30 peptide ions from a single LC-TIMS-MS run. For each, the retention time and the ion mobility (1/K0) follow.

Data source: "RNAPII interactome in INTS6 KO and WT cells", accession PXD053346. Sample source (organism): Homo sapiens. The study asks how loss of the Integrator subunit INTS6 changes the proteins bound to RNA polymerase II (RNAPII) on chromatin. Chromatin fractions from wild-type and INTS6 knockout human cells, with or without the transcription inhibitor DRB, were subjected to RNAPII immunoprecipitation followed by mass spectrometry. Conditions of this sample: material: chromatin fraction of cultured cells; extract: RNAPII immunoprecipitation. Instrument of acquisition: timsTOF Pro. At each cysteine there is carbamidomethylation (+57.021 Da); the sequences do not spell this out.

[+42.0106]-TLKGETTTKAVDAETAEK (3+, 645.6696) RT 14.0 min; 1/K0 = 0.901
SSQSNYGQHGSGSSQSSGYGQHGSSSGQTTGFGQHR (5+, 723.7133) RT 8.9 min; 1/K0 = 0.948
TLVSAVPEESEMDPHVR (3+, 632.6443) RT 22.5 min; 1/K0 = 0.874
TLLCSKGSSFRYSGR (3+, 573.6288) RT 15.1 min; 1/K0 = 0.815
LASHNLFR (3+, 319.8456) RT 13.9 min; 1/K0 = 0.707
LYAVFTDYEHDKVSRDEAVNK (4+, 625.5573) RT 20.7 min; 1/K0 = 0.855
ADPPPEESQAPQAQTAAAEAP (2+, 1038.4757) RT 17.8 min; 1/K0 = 1.118
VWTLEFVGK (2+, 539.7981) RT 33.2 min; 1/K0 = 0.844
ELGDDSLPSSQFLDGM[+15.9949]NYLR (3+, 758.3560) RT 35.2 min; 1/K0 = 0.925
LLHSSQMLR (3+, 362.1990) RT 12.9 min; 1/K0 = 0.719
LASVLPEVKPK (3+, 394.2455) RT 19.4 min; 1/K0 = 0.746
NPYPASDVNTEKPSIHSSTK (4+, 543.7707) RT 12.3 min; 1/K0 = 0.823
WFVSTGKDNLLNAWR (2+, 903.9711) RT 33.9 min; 1/K0 = 1.143
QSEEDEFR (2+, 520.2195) RT 11.0 min; 1/K0 = 0.824
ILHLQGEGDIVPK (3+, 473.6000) RT 22.0 min; 1/K0 = 0.801
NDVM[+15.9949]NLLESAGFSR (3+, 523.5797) RT 34.4 min; 1/K0 = 0.801
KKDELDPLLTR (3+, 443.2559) RT 17.3 min; 1/K0 = 0.782
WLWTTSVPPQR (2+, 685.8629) RT 31.5 min; 1/K0 = 0.946
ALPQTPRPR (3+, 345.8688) RT 10.3 min; 1/K0 = 0.707
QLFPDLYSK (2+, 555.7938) RT 29.8 min; 1/K0 = 0.873
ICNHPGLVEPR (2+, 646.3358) RT 12.4 min; 1/K0 = 0.933
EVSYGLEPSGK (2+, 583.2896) RT 16.2 min; 1/K0 = 0.885
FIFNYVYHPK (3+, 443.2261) RT 27.9 min; 1/K0 = 0.723
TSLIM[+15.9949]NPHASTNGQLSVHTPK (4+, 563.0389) RT 16.5 min; 1/K0 = 0.857
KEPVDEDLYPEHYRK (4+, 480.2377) RT 13.9 min; 1/K0 = 0.754
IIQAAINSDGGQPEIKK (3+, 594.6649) RT 16.1 min; 1/K0 = 0.842
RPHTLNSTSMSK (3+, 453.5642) RT 6.0 min; 1/K0 = 0.727
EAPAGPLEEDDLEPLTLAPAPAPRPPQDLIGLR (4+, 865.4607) RT 40.7 min; 1/K0 = 1.003
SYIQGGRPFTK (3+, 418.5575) RT 14.1 min; 1/K0 = 0.772
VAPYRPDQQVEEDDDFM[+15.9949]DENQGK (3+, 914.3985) RT 18.2 min; 1/K0 = 0.937